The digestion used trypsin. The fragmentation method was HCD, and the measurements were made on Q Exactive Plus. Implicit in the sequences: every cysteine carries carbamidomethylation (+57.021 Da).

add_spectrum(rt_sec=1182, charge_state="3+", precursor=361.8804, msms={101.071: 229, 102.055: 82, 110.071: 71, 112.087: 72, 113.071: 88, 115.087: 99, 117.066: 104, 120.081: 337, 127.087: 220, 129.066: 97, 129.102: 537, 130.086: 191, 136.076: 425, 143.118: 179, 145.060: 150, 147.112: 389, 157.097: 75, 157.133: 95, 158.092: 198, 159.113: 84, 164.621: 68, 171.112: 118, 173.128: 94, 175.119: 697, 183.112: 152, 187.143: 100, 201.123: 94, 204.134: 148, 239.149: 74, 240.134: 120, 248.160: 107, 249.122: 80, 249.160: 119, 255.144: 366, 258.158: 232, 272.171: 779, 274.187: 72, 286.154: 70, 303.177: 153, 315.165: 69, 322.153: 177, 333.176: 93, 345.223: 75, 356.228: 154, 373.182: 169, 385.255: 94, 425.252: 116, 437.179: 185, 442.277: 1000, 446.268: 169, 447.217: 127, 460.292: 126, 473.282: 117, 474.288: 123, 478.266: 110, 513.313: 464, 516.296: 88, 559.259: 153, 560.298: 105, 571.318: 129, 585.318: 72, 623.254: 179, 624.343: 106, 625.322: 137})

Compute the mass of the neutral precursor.
Neutral mass: 1082.619 Da; formula: (m/z − 1.00728) × 3.

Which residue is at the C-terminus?
The residue is arginine (R).

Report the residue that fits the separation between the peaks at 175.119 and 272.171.
With a residue mass of 97.053, proline (P) matches the gap of 97.052.

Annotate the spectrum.
y1 +R 175.119 | y2 +P 272.171 | y3 +L 385.255 | y4 +G 442.277 | y5 +A 513.313 | y9++ 478.266 | b3 +KQV 356.228 | b5 +SQ 571.318 | y1-NH3 158.092 | y2-NH3 255.144 | b2-H2O 239.149 | b2-NH3 240.134 | b2-H2O++ 120.081 | b4-H2O 425.252 | b6-H2O 624.343 | internal AG 129.066 | internal GL-CO 143.118 | internal GL 171.112 | internal QVS 315.165 | Imm-Q 101.071 | Imm-R-NH3 112.087

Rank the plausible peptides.
KQVSQAGLPR [confident]

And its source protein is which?
Photosystem I reaction center subunit V, chloroplastic (AXG93_698s1270, A0A176VEM1), residues 146 to 155; it is shared, with other genes numbering 1.

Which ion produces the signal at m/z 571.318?
It is b5 at m/z 571.318: the first 5 residues (KQVSQ), charge 1+.